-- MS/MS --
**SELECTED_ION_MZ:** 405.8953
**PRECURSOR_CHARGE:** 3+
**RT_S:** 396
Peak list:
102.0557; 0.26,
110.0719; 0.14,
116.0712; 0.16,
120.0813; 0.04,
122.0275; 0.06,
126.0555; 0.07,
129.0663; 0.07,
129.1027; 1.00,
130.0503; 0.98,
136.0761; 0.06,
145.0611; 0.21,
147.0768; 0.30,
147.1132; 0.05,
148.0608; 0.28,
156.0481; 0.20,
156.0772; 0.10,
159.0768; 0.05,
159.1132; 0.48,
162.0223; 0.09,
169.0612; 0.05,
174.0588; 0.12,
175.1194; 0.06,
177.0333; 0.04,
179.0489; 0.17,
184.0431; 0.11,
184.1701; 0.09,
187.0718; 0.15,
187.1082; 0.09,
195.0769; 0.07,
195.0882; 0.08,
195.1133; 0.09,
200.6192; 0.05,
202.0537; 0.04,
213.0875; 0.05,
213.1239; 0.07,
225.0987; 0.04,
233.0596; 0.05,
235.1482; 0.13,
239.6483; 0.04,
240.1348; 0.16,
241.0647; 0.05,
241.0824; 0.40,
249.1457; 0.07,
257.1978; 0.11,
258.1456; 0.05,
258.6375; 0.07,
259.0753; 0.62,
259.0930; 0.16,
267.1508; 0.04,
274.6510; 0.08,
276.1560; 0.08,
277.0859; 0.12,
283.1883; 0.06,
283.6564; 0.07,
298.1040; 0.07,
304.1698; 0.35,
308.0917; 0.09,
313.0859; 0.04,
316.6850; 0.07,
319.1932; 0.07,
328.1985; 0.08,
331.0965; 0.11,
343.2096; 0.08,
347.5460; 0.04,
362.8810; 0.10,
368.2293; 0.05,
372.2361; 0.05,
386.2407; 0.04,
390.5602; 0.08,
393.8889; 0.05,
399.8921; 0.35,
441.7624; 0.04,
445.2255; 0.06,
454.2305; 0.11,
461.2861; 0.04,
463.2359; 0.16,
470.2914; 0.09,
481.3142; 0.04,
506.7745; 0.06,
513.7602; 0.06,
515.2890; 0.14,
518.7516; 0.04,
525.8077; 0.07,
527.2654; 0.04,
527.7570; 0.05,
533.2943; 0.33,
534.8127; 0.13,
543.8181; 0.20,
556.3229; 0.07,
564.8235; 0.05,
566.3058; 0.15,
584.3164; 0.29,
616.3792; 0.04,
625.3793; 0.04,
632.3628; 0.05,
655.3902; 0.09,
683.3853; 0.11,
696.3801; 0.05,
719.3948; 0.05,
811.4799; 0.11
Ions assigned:
* 102.0557 = imm E
* 130.0503 = y1-H2O
* 148.0608 = y1
* 159.1132 = a2
* 187.1082 = b2
* 200.6192 = b4(2+)
* 249.1457 = b5(2+)
* 258.1456 = y4-H2O(2+)
* 258.6375 = y4-NH3(2+)
* 259.0930 = y2-H2O
* 267.1508 = y4(2+)
* 283.6564 = b6-H2O(2+)
* 316.6850 = y5(2+)
* 343.2096 = b3
* 368.2293 = int(KKE-H2O)
* 386.2407 = int(KKE)
* 399.8921 = precursor-H2O(3+)
* 461.2861 = b9-H2O(2+)
* 470.2914 = b9(2+)
* 506.7745 = y9-NH3(2+)
* 515.2890 = y9(2+)
* 525.8077 = b10-H2O(2+)
* 533.2943 = y4
* 534.8127 = b10(2+)
* 556.3229 = a6
* 564.8235 = y10(2+)
* 566.3058 = b6-H2O
* 584.3164 = b6
* 632.3628 = y5
* 655.3902 = a7
* 683.3853 = b7
* 719.3948 = y6
* 811.4799 = b8
ID: SVRGPSVKKEE
Certainty: 99%
Alternative assignments: none in contention
Formula: C51H90N16O18 | Theoretical neutral mass: 1214.6619 Da | Precursor error: +1.8 ppm | Share of listed intensity explained: 39% | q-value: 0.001 | Species: Mus musculus | Order not fixed by the main ion series: none

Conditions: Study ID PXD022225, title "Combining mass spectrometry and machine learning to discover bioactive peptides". The sample is from Mus musculus. Sample conditions: material: liver; strain: C57BL/KS; genotype: Lepr db/+; health: lean control; time: age 15 weeks. No protease digestion was performed before the peptides were measured. Peptide fragmentation: HCD.